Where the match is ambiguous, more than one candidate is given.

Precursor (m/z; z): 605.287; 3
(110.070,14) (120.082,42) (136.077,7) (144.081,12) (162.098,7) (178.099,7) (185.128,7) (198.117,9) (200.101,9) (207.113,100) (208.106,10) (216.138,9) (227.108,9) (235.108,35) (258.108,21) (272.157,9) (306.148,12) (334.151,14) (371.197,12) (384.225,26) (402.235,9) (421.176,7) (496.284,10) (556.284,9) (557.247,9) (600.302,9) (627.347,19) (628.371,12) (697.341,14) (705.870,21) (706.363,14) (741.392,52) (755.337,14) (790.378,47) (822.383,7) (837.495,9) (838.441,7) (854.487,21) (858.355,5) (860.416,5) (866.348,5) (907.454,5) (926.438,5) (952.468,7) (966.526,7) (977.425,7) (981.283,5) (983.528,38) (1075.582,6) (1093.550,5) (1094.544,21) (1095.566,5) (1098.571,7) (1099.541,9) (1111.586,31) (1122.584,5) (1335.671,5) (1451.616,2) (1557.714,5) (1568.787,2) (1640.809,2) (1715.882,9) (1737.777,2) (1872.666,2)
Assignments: 952.468 -> y8, 697.341 -> y12^2, 790.378 -> y14^2 +AD, 235.108 -> b2 +SF, 306.148 -> b3 +A, 421.176 -> b4 +D, 216.138 -> y2-H3PO4, 384.225 -> y4-H3PO4, 627.347 -> y6-H3PO4, 854.487 -> y8-H3PO4, 983.528 -> y9-H3PO4, 1111.586 -> y10-H3PO4, 705.870 -> y13-H3PO4^2, 741.392 -> y14-H3PO4^2, 706.363 -> b13-H2O^2, 207.113 -> a2, 185.128 -> AL internal, 258.108 -> QE internal, 371.197 -> LQE internal, 120.082 -> imm(F)
Matches: {"SFADALQENISRPAS[+79.9663]K": 0.65, "SFADALQENIS[+79.9663]RPASK": 0.30}
The doubt is over which residue is modified.

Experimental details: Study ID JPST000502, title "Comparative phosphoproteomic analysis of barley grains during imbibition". The sample: organism: Hordeum vulgare; strain: Golden Promise; material: embryo; extract: phosphopeptide enrichment (HAMMOC, titania). The protein sample was treated with trypsin for digestion. Mass spectrometer: TripleTOF 5600.